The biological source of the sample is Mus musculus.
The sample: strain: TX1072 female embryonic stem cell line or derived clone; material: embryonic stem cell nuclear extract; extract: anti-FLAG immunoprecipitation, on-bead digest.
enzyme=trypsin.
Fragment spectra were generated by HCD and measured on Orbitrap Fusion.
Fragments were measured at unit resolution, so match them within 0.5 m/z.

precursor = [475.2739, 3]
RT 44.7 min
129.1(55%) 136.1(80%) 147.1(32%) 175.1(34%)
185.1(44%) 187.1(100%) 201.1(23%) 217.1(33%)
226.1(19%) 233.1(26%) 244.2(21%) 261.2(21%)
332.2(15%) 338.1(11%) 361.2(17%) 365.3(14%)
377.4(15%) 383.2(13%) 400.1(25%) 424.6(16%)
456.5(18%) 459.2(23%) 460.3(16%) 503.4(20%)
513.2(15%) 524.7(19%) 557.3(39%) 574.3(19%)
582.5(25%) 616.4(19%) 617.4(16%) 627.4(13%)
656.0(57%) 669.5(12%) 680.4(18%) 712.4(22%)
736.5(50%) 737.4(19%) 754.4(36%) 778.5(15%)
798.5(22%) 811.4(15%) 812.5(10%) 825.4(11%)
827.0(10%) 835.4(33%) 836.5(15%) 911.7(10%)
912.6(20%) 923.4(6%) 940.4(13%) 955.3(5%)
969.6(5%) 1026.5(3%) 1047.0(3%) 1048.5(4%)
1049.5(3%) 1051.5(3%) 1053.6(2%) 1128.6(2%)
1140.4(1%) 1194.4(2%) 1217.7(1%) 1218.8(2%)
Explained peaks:
129.1 y1-H2O
147.1 y1
233.1 a2
244.2 y2-NH3 or b2-NH3
261.2 y2 or b2
332.2 y3
400.1 y7^2
456.5 y8^2
513.2 b4
524.7 y9^2
557.3 y5
582.5 y10^2 or b10^2
656.0 y11^2
736.5 b6-H2O
737.4 b6-H2O iso1
754.4 b6
798.5 y7
911.7 y8
1048.5 y9
1049.5 y9 iso1
Ranked matches: {"IFDHIKLPQANK": 0.99}
Calculated monoisotopic mass: 1422.7983 Da | Error: +1.1 ppm | Explained intensity: 40% | Cleavages seen: 8 of 11 | Source protein: Bcl-2-associated transcription factor 1 (Bclaf1, Q8K019) | Species: Mus musculus | Measured neutral mass: 1422.800 Da | Peptide ends: one end was not made by the enzyme | Residues the ladder does not order: F2-D3, P8-Q9, A10-N11